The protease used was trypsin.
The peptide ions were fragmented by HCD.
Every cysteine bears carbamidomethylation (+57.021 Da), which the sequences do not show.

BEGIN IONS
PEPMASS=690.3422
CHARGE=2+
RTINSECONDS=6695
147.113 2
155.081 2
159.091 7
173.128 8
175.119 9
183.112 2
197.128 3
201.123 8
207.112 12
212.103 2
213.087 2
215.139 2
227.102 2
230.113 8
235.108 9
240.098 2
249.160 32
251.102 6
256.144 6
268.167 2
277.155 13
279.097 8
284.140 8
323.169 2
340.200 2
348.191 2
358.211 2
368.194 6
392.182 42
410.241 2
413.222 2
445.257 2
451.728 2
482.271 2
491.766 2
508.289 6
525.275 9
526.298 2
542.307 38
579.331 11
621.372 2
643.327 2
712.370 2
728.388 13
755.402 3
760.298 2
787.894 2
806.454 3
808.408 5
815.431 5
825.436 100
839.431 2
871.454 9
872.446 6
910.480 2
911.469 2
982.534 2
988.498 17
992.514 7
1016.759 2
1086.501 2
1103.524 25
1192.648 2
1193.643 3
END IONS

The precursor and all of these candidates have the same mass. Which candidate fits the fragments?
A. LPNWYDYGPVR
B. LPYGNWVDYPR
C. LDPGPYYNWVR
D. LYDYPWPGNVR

LYDYPWPGNVR (D).

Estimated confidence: confident, 99%
Identified fragments: 175.119 (y1+ +R); 445.257 (y4+ +GNV); 542.307 (y5+ +P); 728.388 (y6+ +W); 825.436 (y7+ +P); 413.222 (y7++); 988.498 (y8+ +Y); 1103.524 (y9+ +D); 277.155 (b2+ +LY); 392.182 (b3+ +D); 525.275 (y5-NH3+); 808.408 (y7-NH3+); 1086.501 (y9-NH3+); 249.160 (a2+); 155.081 (int. PG); 251.102 (int. YD-CO); 256.144 (int. PW-CO); 279.097 (int. YD); 284.140 (int. PW); 368.194 (int. PGNV); 159.091 (imm(W))